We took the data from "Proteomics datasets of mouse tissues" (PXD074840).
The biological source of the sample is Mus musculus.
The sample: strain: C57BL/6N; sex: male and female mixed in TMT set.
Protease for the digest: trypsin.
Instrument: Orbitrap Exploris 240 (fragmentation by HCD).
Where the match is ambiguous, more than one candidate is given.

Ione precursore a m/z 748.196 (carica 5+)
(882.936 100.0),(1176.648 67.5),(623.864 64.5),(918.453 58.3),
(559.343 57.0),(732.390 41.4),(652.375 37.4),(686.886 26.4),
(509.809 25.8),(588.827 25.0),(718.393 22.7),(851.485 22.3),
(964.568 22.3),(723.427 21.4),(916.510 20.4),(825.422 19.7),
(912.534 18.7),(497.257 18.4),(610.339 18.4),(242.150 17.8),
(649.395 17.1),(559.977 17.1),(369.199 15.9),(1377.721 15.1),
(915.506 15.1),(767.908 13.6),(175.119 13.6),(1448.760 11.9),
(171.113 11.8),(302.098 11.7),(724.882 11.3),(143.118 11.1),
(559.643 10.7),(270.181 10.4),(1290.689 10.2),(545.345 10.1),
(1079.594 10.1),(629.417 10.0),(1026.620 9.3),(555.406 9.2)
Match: [TMT6plex]-K[TMT6plex]MVNSVEGC[Carbamidomethyl]ADDALAGLVASNPDLQLLQGHR
Chance of being right: 99%
Could also be: none in contention
Mods: a TMT 6/10/11-plex tag on the N-terminus, a TMT 6/10/11-plex tag on K1 and carbamidomethylation on C9 | Chemical formula: C153[13C]8H268N44[15N]2O51S2 | Calculated monoisotopic mass: 3735.9442 Da | Matched intensity: 80% | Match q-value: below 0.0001 | Taxon: Mus musculus | Measured neutral mass: 3735.944 Da | Stretches of unproven order: K1-S5, L14-V18, G29-H30
Assigned peaks:
int. GL-CO	143.118
int. GL	171.113
y(1)	175.119
int. LQ	242.150
int. GLV	270.181
int. ADD	302.098
y(3)	369.199
y(4)	497.257
b(5)++	509.809
b(6)++	559.343
y(10)++	588.827
y(5)	610.339
b(7)++	623.864
b(8)++	652.375
y(6)	723.427
y(13)++	724.882
b(9)++	732.390
b(10)++	767.908
b(11)++	825.422
y(7)	851.485
b(12)++	882.936
b(13)++	918.453
y(8)	964.568
y(9)	1079.594
y(10)	1176.648
y(11)	1290.689
y(12)	1377.721
y(13)	1448.760